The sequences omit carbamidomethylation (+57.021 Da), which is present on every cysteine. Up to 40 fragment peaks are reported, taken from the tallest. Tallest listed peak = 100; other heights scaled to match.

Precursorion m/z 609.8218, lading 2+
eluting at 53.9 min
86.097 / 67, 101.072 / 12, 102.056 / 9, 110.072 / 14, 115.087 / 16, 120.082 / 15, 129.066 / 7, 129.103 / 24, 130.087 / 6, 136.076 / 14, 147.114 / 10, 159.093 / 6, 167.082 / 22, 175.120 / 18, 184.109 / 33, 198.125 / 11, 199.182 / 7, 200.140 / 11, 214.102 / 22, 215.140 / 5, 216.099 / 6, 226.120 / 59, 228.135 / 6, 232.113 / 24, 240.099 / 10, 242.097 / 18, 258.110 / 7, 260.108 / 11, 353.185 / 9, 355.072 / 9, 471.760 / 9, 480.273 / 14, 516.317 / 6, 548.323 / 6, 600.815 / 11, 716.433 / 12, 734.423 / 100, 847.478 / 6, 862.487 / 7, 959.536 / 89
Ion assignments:
86.097	imm(L/I)
101.072	a1
120.082	imm(F)
175.120	y1
198.125	int. PQ-28
215.140	int. TL
226.120	int. PQ
232.113	a2
242.097	b2-18
260.108	b2
471.760	y8-17^2+
480.273	y8^2+
600.815	precursor-18^2+
734.423	y6
862.487	y7
959.536	y8
Proposed peptides:
  QMPQPTFTLR	good, 90%
Modified residues: none | Formula: C54H87N15O15S | Calculated mass: 1217.6227 Da | Mass error: +5.2 ppm | Intensity explained: 63% | Backbone bonds with an ion: 4 of 9 | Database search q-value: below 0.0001 | Protein: Caspase-8 (CASP8, Q14790) | Residues: 462-471 | Organism: Homo sapiens | Precursor neutral mass: 1217.629 Da

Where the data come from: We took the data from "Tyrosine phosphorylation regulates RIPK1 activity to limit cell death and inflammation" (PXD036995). Taxon: Homo sapiens. Enzymatic digestion was performed using trypsin. MS2 spectra: HCD, acquired on Orbitrap Fusion.